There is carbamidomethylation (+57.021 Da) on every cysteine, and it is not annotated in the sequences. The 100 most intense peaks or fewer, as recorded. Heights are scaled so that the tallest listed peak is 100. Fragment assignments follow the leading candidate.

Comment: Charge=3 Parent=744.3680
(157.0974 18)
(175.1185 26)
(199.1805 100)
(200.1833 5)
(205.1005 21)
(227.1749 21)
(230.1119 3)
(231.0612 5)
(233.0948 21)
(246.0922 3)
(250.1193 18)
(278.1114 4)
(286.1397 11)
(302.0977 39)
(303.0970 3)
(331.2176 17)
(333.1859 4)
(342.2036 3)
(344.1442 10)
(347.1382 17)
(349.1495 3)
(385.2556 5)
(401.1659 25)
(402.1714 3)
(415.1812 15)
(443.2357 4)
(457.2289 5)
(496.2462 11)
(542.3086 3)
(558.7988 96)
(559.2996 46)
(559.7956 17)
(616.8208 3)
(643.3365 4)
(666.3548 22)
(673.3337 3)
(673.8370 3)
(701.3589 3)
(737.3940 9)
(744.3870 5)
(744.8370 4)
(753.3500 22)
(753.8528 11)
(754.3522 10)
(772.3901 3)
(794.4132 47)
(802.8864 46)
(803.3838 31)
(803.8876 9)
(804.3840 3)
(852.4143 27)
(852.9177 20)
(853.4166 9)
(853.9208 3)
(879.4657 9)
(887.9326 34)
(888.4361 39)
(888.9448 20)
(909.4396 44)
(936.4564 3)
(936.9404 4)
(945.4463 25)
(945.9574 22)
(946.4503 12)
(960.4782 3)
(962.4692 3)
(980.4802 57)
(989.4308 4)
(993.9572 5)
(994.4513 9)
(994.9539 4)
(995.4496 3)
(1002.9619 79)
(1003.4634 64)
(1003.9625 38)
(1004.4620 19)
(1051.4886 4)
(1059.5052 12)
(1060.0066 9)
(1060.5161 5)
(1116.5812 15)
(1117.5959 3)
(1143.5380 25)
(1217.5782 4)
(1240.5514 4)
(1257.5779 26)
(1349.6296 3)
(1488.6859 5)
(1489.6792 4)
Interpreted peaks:
199.18 → a2
558.80 → y9^2
1002.96 → y17^2
1003.46 → y17^2 13C
802.89 → y13^2
559.30 → y9^2 13C
888.44 → y15^2 13C
302.10 → int(DDA)
1003.96 → y17^2 13C2
887.93 → y15^2
803.38 → y13^2 13C
852.41 → y14^2
175.12 → y1
401.17 → int(DDAV)
945.45 → y16^2
753.35 → y12^2
227.17 → b2
852.92 → y14^2 13C
888.94 → y15^2 13C2
1004.46 → y17^2 13C3
331.22 → y2
1116.58 → y9
415.18 → int(IDDA)
1059.51 → y18^2
753.85 → y12^2 13C
286.14 → int(DAV)
344.14 → int(IDD)
754.35 → y12^2 13C2
803.89 → y13^2 13C2
853.42 → y14^2 13C2
1060.01 → y18^2 13C
879.47 → y7-NH3
994.45 → y17-NH3^2
457.23 → b4
231.06 → int(DD)
200.18 → a2 13C
993.96 → y17-H2O^2
1060.52 → y18^2 13C2
443.24 → y3-NH3
936.94 → y16-NH3^2
994.95 → y17-NH3^2 13C
995.45 → y17-NH3^2 13C2
804.38 → y13^2 13C3
936.46 → y16-H2O^2
853.92 → y14^2 13C3
673.84 → y11^2 13C
542.31 → y4-NH3
673.33 → y11^2
342.20 → b3
402.17 → int(DDAV) 13C
Match: IIDDAVVCNDGYSLHVERR (high, 99%)
Chemical formula: C94H151N29O32S
Precursor mass error: +0.9 ppm
Explained intensity: 69%
Cleavages seen: 11 of 18
Protein match: EGF-like domain-containing protein (DPMN_152491, A0A9D4J7Z3)
Species: Dreissena polymorpha
Residues the ladder does not order: N9-D10, G11-E17
Likely also present: TMNYADGAGIYGTR [z=2] - b2 233.09, y3 333.19, b3 347.14, y6 666.35, y7 737.39, y8 794.41, y9 909.44, y10 980.48, y11 1143.54, y12 1257.58

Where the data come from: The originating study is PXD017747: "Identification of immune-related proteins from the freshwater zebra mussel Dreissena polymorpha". Species of origin: Dreissena polymorpha. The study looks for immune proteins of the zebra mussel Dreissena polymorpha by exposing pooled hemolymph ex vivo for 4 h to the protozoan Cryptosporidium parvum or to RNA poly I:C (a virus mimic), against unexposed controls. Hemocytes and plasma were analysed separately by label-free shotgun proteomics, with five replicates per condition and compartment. The sample was digested using trypsin. The data come from Q Exactive HF.